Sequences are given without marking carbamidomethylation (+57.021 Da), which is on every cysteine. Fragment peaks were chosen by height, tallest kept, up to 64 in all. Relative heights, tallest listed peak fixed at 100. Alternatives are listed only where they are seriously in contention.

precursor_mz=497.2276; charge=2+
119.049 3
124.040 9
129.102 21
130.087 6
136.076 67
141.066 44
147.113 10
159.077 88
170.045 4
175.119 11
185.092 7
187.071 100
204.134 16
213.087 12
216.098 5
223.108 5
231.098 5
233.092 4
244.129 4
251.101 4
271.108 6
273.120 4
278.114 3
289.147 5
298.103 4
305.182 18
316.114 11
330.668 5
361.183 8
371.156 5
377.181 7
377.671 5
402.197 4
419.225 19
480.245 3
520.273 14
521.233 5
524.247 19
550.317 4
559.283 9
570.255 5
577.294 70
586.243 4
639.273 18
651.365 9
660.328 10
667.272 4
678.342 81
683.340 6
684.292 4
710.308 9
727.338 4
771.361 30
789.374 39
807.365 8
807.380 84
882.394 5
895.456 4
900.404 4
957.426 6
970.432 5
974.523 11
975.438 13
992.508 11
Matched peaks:
y(1) +K	147.113
y(2) +G	204.134
y(3) +T	305.182
y(4) +N	419.225
y(5) +T	520.273
y(6) +G	577.294
y(6)^2+	289.147
y(7) +T	678.342
y(8) +E	807.380
b(2) +GE	187.071
b(3) +E	316.114
y(1)-H2O	129.102
y(1)-NH3	130.087
y(4)-NH3	402.197
y(6)-H2O	559.283
y(7)-H2O	660.328
y(7)-H2O^2+	330.668
y(8)-H2O	789.374
b(3)-H2O	298.103
a(2)	159.077
internal ET-H2O	213.087
internal TN	216.098
internal ET	231.098
internal GTN	273.120
Proposed peptides:
  GEETGTNTGK (near certain)
Molecular formula: C38H64N12O19
Calculated monoisotopic mass: 992.4411 Da
Precursor error: -0.4 ppm
Share of listed intensity explained: 62%
Cleavages seen: 8 of 9
From protein: Uncharacterized protein (NVIE_016740, A0A060HS03)
Protein's organism: Nitrososphaera viennensis
Precursor neutral mass: 992.441 Da

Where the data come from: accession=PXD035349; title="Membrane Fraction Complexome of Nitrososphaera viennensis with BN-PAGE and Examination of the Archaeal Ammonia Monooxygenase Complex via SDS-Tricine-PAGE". Sample organism: Nitrososphaera viennensis EN76. Sample details: strain: EN76; material: membrane fraction; medium: freshwater medium with ammonium chloride and pyruvate; setting: continuous bioreactor culture; extract: n-dodecyl-beta-D-maltoside solubilised membrane proteins, gel bands. Proteins were cut into peptides with trypsin. Spectra were acquired on Q Exactive HF. Note that fragments of known charge are reported as if singly charged.